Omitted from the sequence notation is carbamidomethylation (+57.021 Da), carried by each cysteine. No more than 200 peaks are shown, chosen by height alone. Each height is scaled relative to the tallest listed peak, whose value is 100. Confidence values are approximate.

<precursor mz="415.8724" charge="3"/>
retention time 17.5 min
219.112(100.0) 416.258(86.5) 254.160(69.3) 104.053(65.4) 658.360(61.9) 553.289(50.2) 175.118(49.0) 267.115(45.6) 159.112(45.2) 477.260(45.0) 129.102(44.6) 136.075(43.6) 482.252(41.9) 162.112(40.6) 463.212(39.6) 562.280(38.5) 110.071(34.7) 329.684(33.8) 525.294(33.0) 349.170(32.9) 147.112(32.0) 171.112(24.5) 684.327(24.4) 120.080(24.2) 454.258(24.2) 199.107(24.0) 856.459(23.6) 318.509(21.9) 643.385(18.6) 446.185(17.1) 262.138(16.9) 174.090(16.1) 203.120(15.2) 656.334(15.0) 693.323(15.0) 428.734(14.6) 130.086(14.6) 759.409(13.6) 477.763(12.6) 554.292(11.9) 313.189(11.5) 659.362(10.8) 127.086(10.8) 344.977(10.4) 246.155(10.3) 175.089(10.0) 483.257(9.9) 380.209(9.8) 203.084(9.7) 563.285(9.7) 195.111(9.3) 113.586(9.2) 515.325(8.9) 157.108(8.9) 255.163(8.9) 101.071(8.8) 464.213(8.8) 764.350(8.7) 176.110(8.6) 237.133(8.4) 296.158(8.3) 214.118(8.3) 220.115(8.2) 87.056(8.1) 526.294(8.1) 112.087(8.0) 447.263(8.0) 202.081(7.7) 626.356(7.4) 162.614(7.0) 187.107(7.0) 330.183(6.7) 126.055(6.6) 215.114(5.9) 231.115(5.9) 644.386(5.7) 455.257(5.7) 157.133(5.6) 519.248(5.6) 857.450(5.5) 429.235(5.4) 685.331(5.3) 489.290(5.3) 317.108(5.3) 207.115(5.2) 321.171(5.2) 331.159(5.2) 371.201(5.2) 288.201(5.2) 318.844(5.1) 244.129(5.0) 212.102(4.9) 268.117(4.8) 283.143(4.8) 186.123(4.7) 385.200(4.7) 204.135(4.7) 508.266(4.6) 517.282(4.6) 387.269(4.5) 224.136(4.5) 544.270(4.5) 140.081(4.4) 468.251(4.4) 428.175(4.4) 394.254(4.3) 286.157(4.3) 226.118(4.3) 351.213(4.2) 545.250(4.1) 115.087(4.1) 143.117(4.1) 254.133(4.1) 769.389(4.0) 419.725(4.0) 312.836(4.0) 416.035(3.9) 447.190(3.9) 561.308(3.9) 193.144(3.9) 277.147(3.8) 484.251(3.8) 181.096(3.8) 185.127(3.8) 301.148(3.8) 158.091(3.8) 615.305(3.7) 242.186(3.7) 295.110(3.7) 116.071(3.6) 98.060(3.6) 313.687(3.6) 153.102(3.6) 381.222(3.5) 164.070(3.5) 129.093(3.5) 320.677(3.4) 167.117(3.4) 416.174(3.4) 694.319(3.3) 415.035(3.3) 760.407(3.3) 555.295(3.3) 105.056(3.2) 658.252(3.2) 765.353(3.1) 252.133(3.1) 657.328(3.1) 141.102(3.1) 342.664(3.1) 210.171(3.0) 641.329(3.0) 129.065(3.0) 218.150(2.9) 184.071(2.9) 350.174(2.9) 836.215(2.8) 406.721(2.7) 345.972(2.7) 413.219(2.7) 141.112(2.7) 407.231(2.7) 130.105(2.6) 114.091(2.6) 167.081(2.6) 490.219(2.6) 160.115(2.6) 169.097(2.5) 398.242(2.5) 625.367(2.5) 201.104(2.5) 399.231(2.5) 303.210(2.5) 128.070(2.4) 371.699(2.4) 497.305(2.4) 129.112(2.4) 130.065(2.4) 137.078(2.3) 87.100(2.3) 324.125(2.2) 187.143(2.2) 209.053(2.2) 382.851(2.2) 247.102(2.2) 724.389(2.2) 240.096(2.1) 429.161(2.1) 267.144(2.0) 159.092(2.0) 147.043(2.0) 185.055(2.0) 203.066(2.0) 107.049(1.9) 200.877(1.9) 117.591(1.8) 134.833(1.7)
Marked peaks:
y_1: 147.11
y_2: 262.14
y_3: 349.17
y_3^2+: 175.09
y_4: 463.21
y_5: 562.28
y_6: 693.32
y_7: 764.35
y_10^2+: 545.25
b_2: 254.16
b_3: 351.21
b_3^2+: 176.11
b_4: 482.25
b_5: 553.29
b_5^2+: 277.15
b_6: 684.33
b_6^2+: 342.66
y_1-H2O: 129.10
y_1-NH3: 130.09
y_2-H2O: 244.13
y_3-H2O: 331.16
y_4-NH3: 446.19
y_5-H2O: 544.27
b_2-NH3: 237.13
a_1: 129.11
a_4: 454.26
a_5: 525.29
a_6: 656.33
int VNS: 301.15
int NSD: 317.11
int VNSD: 416.17
imm. N: 87.06
imm. M: 104.05
imm. R-NH3: 112.09
imm. M iso1: 105.06
b_2 iso1: 255.16
y_3 iso1: 350.17
y_4-NH3 iso1: 447.19
a_4 iso1: 455.26
y_4 iso1: 464.21
b_4 iso1: 483.26
a_5 iso1: 526.29
b_5 iso1: 554.29
b_5 iso2: 555.30
y_5 iso1: 563.29
b_6 iso1: 685.33
y_7 iso1: 765.35
What it could be:
1) RPPMAMVNSDK 99%
PTMs: none
Formula: C51H88N16O16S2
Theoretical neutral mass: 1244.6006 Da
Mass error: -4.2 ppm
Matched intensity: 36%
Protein's organism: Nitrospira moscoviensis
Observed mass: 1244.595 Da

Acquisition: Organism(s): Nitrospira moscoviensis. Experimental condition: run type: fraction series; strain: M-1; genome: NZ_CP011801.1; material: cells; medium: NOB mineral salts medium with nitrite; setting: membrane bioreactor, steady state; extract: soluble protein fraction, high pH reversed-phase fractionated; fraction: high pH fraction 3. Cleaved with trypsin. Acquisition instrument: Q Exactive.